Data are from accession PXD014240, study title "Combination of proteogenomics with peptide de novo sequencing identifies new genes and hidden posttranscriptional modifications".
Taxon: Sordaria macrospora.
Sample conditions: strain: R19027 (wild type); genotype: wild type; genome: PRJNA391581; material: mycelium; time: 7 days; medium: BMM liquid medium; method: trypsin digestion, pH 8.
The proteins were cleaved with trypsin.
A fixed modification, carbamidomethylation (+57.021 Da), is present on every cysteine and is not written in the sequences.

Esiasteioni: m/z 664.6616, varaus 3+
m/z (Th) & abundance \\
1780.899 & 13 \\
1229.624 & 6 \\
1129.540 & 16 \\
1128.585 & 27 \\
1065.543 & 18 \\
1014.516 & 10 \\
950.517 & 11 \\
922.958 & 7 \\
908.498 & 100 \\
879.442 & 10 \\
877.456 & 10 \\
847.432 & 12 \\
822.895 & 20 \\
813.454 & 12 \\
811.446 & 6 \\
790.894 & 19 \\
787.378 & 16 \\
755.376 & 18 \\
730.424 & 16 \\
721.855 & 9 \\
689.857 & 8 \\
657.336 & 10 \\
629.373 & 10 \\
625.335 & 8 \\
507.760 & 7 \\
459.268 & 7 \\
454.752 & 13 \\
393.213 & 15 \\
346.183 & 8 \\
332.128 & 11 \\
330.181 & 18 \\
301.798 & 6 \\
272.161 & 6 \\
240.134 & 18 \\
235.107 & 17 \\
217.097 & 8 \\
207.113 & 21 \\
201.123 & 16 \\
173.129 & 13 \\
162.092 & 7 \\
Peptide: FSLAMEAIDHM[Oxidation]TGLLGNR (99%)
Theoretical neutral mass: 1990.9605 Da; Explained intensity: 61%; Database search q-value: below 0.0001; From protein: Phosphoketolase (SMACR_06396, A0A8S8ZI62); Protein positions: 756-773; Organism: Sordaria macrospora; Neutral mass: 1990.963 Da; Order taken from the database: A7-I8, G13-L14, G16-R18
Labelled peaks:
ion	m/z
a2	207.113
b2-H2O	217.097
b2	235.107
int. SLA	272.161
b3-H2O	330.181
int. AME	332.128
y3	346.183
y4	459.268
y9^2+	507.760
y12-CH4SO^2+	625.335
y6	629.373
y12^2+	657.336
y13-CH4SO^2+	689.857
y13^2+	721.855
y7	730.424
y14-CH4SO^2+	755.376
y14^2+	787.378
y15-CH4SO^2+	790.894
y8-CH4SO	813.454
y15^2+	822.895
y16-CH4SO^2+	847.432
y8	877.456
y16^2+	879.442
y17^2+	922.958
y9-CH4SO	950.517
y9	1014.516
y10-CH4SO	1065.543
y10	1129.540
y17-CH4SO	1780.899
Probable second peptide in the scan: VTGYPTIQFFR/2 at m/z 664.85, with b2 201.123, y6 811.446, y7 908.498, y9 1128.585, y10 1229.624